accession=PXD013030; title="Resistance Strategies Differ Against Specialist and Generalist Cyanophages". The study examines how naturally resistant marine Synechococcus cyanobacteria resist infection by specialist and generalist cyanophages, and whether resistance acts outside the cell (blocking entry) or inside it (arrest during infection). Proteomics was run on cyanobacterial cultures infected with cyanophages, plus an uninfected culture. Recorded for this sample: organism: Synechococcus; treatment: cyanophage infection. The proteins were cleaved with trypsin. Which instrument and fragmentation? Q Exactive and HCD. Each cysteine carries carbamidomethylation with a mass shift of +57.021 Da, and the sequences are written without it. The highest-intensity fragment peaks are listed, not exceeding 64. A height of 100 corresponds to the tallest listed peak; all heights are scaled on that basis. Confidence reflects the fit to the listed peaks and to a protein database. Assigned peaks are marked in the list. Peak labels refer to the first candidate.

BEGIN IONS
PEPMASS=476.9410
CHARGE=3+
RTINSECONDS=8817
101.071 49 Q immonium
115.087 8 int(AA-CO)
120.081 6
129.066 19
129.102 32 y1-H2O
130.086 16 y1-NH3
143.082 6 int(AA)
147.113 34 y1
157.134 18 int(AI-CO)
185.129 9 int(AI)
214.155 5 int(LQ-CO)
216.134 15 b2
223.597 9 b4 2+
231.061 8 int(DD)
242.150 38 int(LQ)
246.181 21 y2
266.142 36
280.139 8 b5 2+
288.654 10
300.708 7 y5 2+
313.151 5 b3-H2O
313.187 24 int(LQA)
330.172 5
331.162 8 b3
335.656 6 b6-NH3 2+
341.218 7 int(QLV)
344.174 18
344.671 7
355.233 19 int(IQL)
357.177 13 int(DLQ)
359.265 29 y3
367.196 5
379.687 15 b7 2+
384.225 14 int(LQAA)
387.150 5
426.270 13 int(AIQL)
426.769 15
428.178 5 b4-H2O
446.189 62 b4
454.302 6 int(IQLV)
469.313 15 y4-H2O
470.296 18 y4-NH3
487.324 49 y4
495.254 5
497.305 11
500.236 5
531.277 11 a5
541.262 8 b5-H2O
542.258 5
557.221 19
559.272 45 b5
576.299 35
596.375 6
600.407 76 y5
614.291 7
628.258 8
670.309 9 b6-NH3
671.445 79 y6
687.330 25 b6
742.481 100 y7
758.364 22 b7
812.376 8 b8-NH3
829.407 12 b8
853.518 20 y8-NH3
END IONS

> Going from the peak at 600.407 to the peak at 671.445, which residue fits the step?
The gap comes to 71.038. The residue that fits is alanine (A), residue mass 71.037.

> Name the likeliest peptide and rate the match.
* SKDDLQAAIQLVK	99%

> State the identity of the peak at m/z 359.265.
m/z 359.265, ion y3, the last 3 residues (LVK), charge 1+.

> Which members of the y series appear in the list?
y1, y2, y3, y4, y5, y6 and y7.

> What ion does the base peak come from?
mz=742.481; ion=y7; description=the last 7 residues (AAIQLVK), charge 1+

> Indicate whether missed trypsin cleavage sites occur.
1 in total, after K2.